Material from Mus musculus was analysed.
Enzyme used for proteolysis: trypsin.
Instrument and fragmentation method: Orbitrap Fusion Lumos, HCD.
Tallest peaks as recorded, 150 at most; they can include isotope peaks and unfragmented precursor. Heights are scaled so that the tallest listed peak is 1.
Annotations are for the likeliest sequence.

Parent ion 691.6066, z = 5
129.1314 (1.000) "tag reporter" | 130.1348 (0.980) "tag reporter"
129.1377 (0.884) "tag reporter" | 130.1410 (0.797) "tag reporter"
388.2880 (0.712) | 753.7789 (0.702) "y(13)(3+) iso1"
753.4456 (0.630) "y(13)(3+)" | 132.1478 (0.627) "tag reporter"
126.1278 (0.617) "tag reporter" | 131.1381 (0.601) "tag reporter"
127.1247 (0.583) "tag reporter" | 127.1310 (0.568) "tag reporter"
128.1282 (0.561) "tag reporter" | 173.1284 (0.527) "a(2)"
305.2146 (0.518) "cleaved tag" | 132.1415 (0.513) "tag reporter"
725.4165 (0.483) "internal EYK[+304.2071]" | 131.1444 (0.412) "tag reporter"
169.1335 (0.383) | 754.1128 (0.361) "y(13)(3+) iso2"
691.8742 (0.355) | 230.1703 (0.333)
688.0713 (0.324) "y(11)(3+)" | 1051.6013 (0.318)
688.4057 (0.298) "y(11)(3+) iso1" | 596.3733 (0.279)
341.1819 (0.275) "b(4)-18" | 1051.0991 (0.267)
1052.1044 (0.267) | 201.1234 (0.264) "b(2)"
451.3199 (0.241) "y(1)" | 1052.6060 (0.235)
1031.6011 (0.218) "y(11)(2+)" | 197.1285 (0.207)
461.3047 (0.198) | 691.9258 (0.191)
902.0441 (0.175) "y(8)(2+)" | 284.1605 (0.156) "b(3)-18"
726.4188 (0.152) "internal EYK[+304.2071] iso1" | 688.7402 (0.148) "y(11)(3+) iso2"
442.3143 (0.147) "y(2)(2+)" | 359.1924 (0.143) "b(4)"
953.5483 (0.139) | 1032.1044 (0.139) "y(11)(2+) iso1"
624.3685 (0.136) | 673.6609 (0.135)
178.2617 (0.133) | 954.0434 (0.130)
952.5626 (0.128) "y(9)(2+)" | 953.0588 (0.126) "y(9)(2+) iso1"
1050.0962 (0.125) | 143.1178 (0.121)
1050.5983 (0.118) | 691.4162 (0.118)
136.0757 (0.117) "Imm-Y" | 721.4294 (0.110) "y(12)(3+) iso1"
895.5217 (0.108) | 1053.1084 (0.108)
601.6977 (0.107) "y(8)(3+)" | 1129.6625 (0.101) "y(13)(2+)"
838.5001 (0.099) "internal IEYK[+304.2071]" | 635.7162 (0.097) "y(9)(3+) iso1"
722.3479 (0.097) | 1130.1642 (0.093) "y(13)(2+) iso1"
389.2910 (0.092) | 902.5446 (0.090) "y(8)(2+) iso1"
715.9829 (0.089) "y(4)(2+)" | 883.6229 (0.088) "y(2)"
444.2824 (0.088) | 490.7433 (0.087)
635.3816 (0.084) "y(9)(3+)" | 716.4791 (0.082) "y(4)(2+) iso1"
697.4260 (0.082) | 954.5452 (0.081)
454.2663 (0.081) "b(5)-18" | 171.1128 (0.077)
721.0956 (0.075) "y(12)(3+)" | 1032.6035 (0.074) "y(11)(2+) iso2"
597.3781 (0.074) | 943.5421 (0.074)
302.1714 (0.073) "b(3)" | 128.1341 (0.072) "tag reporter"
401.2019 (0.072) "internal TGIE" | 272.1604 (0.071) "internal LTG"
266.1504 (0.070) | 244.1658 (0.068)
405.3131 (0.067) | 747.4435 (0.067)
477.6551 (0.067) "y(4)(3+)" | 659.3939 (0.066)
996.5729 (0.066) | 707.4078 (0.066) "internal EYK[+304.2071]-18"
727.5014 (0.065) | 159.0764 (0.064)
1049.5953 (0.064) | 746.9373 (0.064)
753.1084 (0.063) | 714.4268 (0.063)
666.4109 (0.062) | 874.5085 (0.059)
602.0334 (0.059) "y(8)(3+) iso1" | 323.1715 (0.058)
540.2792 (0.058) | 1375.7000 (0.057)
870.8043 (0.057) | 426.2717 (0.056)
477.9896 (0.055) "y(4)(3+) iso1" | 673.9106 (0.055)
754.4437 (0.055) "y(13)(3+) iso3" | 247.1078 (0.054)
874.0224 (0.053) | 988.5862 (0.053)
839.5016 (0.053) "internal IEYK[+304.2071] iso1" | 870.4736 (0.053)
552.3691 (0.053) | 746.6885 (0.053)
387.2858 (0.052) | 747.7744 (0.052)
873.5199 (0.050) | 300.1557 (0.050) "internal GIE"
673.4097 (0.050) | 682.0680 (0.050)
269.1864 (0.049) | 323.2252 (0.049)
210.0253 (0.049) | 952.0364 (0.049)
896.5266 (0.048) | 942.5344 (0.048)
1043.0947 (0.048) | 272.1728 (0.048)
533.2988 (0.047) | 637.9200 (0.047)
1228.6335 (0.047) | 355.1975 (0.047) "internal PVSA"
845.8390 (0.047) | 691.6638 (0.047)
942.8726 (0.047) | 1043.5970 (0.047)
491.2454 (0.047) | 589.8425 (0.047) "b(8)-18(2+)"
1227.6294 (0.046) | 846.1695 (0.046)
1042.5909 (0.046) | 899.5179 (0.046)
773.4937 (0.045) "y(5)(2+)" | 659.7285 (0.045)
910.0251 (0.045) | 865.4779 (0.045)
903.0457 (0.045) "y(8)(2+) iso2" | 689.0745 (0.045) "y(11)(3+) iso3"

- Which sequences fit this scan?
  {"SLTGIEYK[+304.2071]PVSATGAEDK[+304.2071]DK[+304.2071]K[+304.2071]": "99%"}

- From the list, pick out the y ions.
  y1, y2, y4, y5, y8, y9, y11, y12 and y13.